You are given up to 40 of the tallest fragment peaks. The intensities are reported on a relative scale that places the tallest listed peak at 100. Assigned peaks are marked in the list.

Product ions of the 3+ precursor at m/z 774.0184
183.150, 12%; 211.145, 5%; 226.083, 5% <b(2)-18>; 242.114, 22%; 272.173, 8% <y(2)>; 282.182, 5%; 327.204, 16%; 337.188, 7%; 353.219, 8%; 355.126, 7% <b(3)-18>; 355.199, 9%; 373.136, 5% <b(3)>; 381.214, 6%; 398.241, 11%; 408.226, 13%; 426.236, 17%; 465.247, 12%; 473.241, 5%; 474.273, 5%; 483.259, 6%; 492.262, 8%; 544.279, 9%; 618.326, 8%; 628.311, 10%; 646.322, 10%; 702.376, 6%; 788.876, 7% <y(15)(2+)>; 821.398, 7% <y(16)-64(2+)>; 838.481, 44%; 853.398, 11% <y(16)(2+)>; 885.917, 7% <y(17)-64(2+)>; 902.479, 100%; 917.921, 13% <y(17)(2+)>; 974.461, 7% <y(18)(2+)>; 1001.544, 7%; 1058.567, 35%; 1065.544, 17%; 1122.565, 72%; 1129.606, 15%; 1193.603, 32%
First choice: ENELEEALM[+15.9949]SDRDTGAAAEPR (prob. 0.90)
Modified residues: oxidation on M9
Elemental formula: C92H150N28O40S
Calculated monoisotopic mass: 2319.0285 Da
Error: +2.1 ppm
Intensity explained: 13%
Bond coverage: 5 of 20
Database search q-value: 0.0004
Observed mass: 2319.033 Da

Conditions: The sample was digested using trypsin. For these measurements the instrument was Orbitrap Fusion Lumos and fragmentation was done by HCD.